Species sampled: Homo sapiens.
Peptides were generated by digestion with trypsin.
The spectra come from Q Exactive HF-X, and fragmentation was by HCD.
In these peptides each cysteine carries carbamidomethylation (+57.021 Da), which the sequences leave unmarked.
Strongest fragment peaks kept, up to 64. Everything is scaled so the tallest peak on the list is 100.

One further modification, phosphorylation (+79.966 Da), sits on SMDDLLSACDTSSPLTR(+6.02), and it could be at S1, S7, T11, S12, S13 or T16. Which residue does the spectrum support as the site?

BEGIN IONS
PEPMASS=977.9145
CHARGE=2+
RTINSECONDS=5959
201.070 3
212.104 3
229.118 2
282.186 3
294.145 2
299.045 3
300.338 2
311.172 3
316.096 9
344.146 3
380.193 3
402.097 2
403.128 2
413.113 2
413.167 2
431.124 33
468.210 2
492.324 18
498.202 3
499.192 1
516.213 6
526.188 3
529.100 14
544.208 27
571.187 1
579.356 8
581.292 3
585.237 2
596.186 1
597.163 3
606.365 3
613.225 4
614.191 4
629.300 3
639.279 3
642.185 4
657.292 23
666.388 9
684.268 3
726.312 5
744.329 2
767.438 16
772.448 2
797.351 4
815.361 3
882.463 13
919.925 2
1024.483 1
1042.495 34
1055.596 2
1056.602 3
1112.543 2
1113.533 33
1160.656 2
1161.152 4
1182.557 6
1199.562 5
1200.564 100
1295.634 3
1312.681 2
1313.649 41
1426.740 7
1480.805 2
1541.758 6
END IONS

b(4) at 529.100, y(11) at 1200.564 and y(12) at 1313.649: consistent with S1, not with S7. Looking at y(9) at 1042.495, y(11) at 1200.564 and y(12) at 1313.649, the match is with S1, not with T11. The site that agrees with y(9) at 1042.495, y(11) at 1200.564 and y(12) at 1313.649 is S1 and not S12. S1 carries the modification: S(+79.97)MDDLLSACDTSSPLTR(+6.02).

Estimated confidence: 0.99
Identified fragments: b(2)-H3PO4 (201.070); int(DL) (229.118); y(2) (282.186); b(2) (299.045); b(3)-H3PO4 (316.096); int(DDL) (344.146); b(4)-H3PO4 (431.124); y(4) (492.324); b(4) (529.100); b(5)-H3PO4 (544.208); y(5) (579.356); a(5) (614.191); b(5) (642.185); b(6)-H3PO4 (657.292); y(6) (666.388); b(7)-H3PO4 (744.329); y(7) (767.438); b(8)-H3PO4 (815.361); y(8) (882.463); y(9)-H2O (1024.483); y(9) (1042.495); y(10) (1113.533); y(11)-H2O (1182.557); y(11) (1200.564); y(12)-H2O (1295.634); y(12) (1313.649); y(13) (1426.740); y(14) (1541.758)